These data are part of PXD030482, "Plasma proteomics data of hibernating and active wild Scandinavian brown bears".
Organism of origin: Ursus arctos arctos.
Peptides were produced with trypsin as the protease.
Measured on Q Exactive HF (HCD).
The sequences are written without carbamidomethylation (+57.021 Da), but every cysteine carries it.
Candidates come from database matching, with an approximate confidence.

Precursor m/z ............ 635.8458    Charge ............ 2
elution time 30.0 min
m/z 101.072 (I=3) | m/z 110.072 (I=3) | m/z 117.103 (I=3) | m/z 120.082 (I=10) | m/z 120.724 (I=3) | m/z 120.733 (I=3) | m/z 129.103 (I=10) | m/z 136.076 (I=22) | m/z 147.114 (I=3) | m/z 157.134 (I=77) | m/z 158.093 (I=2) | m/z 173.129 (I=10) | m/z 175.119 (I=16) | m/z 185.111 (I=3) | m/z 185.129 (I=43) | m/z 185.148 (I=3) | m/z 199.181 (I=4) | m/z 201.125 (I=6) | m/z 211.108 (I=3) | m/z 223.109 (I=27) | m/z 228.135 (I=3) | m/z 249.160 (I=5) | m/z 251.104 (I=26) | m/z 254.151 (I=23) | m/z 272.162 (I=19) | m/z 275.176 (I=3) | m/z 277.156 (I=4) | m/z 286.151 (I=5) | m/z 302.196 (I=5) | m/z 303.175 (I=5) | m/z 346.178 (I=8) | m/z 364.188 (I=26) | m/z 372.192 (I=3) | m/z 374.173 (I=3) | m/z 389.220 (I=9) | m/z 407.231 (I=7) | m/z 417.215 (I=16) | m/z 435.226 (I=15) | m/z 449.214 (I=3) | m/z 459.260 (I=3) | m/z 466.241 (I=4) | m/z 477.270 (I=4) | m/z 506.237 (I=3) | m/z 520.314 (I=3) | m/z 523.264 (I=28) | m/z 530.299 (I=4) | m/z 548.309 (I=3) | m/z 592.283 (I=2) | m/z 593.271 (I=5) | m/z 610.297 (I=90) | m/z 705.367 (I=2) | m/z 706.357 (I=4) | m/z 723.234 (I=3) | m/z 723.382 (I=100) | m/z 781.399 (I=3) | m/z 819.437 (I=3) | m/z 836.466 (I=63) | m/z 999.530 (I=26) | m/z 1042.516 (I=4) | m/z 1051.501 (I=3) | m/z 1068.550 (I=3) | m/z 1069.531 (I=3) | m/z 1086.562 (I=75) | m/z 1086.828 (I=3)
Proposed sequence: AISYLISGYQR (confidence 99%)
Modifications: none; Calculated monoisotopic mass: 1269.6717 Da; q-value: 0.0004; Observed mass: 1269.677 Da
Ion assignments:
101.072: Imm-Q
136.076: Imm-Y
157.134: a2
158.093: y1-NH3
173.129: int(IS-CO)
175.119: y1
185.129: b2
201.125: int(IS)
223.109: int(SY-CO)
249.160: int(YL-CO)
251.104: int(SY)
254.151: b3-H2O
272.162: b3
277.156: int(YL)
286.151: y2-NH3
303.175: y2
346.178: int(ISY-H2O)
364.188: int(ISY)
407.231: a4
417.215: b4-H2O
435.226: b4
449.214: y3-NH3
466.241: y3
477.270: int(ISYL)
506.237: y4-NH3
520.314: a5
523.264: y4
530.299: b5-H2O
548.309: b5
592.283: y5-H2O
593.271: y5-NH3
610.297: y5
705.367: y6-H2O
706.357: y6-NH3
723.382: y6
819.437: y7-NH3
836.466: y7
999.530: y8
1068.550: y9-H2O
1069.531: y9-NH3
1086.562: y9